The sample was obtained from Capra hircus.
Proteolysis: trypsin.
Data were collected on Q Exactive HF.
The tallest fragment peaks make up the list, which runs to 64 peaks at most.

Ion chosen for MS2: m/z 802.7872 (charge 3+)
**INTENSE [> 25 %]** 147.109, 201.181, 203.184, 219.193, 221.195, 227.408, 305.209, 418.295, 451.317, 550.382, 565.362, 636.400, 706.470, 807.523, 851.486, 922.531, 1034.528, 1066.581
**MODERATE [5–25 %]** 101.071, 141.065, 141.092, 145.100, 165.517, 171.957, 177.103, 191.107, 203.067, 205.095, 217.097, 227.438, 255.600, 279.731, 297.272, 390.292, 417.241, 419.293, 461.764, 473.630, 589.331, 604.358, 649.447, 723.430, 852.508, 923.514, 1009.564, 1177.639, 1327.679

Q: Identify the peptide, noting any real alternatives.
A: (+304.21)-IFASQASGFSDALTGVVK(+304.21)
Match probability: 0.99

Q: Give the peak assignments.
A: 101.071 imm Q, 177.103 GF-CO internal, 203.067 SD internal, 205.095 GF internal, 305.209 whole tag, 418.295 b1, 451.317 y1, 550.382 y2, 565.362 b2, 636.400 b3, 649.447 y3, 706.470 y4, 723.430 b4, 807.523 y5, 851.486 b5, 922.531 b6, 1009.564 b7, 1066.581 b8

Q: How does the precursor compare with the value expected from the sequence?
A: The mass error is -0.8 ppm, as the calculated m/z is 802.7878.

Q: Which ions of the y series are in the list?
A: y1, y2, y3, y4 and y5.

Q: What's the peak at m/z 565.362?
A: mz=565.362; ion=b2; description=the first 2 residues (IF), charge 1+

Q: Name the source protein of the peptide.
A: Collagen alpha-1(XIV) chain (COL14A1, A0A452FPV4), residues 900 to 917; the same sequence is also encoded elsewhere (other genes: 7).